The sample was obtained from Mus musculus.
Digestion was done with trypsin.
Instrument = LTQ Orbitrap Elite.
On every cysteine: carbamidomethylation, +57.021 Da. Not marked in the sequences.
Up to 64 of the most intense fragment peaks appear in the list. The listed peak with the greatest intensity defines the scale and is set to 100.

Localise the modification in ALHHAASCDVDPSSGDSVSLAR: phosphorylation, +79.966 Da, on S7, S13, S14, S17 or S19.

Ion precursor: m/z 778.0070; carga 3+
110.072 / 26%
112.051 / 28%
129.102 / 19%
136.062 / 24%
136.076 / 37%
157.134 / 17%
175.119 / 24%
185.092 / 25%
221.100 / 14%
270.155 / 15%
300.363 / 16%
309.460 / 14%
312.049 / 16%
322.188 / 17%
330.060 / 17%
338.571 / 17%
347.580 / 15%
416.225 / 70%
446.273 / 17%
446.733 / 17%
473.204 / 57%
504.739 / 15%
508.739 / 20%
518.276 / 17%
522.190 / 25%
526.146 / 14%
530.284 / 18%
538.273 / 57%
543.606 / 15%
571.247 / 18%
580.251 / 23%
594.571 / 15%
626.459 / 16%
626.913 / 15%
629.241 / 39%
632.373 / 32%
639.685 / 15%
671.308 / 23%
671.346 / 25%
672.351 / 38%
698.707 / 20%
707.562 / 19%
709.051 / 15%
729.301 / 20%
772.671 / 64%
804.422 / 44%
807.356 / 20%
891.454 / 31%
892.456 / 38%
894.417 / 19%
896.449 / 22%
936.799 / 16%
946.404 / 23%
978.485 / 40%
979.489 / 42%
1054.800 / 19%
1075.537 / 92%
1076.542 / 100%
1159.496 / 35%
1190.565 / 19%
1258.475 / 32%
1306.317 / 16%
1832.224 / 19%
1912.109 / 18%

Putting the modification on S7 matches y11++ at 538.273, y10 at 978.485 and y11 at 1075.537; putting it on S13 does not. When tested against y11++ at 538.273, y10 at 978.485 and y11 at 1075.537, the placement at S7 holds and the placement at S14 does not. Placement on S7 fits y11++ at 538.273, y8 at 804.422 and y11 at 1075.537; placement on S17 does not. The site turns out to be S7: ALHHAAS(ph)CDVDPSSGDSVSLAR.

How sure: 99%
Marked peaks:
y1	175.119
y4	446.273
y6	632.373
y8	804.422
y9	891.454
y10	978.485
y11	1075.537
y11++	538.273
y12	1190.565
b3	322.188
b5	530.284
b9++	522.190
b11++	629.241
b9-H3PO4++	473.204
b11-H3PO4	1159.496
b11-H3PO4++	580.251
a2	157.134
immonium H	110.072
y10 isotope	979.489
y11 isotope	1076.542